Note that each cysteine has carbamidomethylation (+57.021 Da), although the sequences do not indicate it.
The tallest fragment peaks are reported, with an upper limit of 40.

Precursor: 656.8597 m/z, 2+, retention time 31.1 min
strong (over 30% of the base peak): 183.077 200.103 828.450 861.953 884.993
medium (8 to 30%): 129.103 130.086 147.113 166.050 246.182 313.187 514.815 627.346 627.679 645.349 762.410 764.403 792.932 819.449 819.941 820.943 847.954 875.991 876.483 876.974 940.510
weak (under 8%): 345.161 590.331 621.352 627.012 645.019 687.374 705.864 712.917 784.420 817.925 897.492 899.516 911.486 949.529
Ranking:
1. GADVALVGTPEGVK, strong, 90%
Modifications: none; Monoisotopic mass: 1311.7034 Da; Error: +1.1 ppm; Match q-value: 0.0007
Fragment annotation: 129.103 is y1-H2O, 130.086 is y1-NH3, 147.113 is y1, 246.182 is y2, 687.374 is y7, 784.420 is b9, 899.516 is y9

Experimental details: Proteins were subjected to digestion with trypsin. The mass spectrometer used was LTQ Orbitrap Elite, with HCD as the fragmentation method.